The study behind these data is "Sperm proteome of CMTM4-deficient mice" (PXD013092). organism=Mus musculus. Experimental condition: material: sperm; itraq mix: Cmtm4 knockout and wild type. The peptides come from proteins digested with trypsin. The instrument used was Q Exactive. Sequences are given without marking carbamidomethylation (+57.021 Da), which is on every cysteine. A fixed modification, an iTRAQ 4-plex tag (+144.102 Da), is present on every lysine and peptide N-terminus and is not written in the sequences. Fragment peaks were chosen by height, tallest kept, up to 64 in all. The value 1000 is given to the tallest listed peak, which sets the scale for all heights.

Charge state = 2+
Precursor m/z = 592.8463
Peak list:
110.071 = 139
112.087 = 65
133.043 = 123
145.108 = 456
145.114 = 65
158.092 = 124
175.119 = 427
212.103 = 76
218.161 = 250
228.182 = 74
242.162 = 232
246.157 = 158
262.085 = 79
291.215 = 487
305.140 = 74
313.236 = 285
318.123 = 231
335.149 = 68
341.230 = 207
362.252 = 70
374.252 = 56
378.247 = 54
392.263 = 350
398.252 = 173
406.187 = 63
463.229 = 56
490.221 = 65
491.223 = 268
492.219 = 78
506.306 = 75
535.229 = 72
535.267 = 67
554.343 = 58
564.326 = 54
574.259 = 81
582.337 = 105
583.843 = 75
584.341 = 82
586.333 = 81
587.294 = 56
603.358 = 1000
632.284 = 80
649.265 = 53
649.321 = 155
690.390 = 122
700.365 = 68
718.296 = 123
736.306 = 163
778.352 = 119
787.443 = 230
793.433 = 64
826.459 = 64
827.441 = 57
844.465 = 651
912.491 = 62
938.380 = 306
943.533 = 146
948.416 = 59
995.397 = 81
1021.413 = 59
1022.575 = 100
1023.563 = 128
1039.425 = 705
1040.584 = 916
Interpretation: PVGPSPNTK, 0.99
Molecular formula: C47[13C]6H89N13[15N]2O15
Monoisotopic mass: 1183.6805 Da
Explained intensity: 46%
Protein: Monocarboxylate transporter 2 (Slc16a7, O70451)
Observed mass: 1183.678 Da
Peak labels:
145.108 intact tag
212.103 internal PN
242.162 b1
291.215 y1
313.236 a2
341.230 b2
374.252 y2-H2O
392.263 y2
398.252 b3
506.306 y3
554.343 a5
564.326 b5-H2O
582.337 b5
583.843 precursor-H2O^2
584.341 precursor-H2O^2 iso1
586.333 y4-NH3
603.358 y4
690.390 y5
787.443 y6
793.433 b7
826.459 y7-H2O
827.441 y7-NH3
844.465 y7
943.533 y8